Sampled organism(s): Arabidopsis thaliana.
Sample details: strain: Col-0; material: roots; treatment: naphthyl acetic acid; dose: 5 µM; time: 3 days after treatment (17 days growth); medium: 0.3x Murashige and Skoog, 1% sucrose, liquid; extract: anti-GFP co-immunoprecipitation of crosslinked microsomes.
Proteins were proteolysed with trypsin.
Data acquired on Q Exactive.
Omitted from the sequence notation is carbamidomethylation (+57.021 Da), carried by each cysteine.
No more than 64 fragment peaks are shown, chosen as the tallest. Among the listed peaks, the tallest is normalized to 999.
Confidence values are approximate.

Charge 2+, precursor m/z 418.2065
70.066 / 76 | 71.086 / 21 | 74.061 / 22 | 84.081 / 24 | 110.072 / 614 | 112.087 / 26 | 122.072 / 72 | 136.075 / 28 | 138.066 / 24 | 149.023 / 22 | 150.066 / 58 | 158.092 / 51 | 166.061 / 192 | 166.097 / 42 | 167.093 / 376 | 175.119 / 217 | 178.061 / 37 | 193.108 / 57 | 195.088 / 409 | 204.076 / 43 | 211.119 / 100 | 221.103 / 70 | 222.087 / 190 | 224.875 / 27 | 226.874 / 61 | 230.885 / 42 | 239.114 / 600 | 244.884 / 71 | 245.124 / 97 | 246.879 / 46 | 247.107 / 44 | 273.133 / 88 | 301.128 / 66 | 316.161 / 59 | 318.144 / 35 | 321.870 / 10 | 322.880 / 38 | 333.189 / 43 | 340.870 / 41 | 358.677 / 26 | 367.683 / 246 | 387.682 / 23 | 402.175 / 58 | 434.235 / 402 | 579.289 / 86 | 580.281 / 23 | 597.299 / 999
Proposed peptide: THYTASR
Posterior probability: 99%
PTMs: none
Molecular formula: C35H54N12O12
Precursor error: +0.0 ppm
Cleavages seen: 5 of 6
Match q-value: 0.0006
Observed mass: 834.398 Da
Labelled peaks: 175.119 y1 +R, 333.189 y3 +AS, 434.235 y4 +T, 597.299 y5 +Y, 367.683 y6 2+ +H, 239.114 b2 +TH, 402.175 b3 +Y, 158.092 y1-NH3, 245.124 y2-NH3, 316.161 y3-NH3, 579.289 y5-H2O, 358.677 y6-H2O 2+, 221.103 b2-H2O, 74.061 a1, 211.119 a2, 273.133 HY-CO internal, 301.128 HY internal, 110.072 immonium H, 112.087 immonium R-NH3, 136.075 immonium Y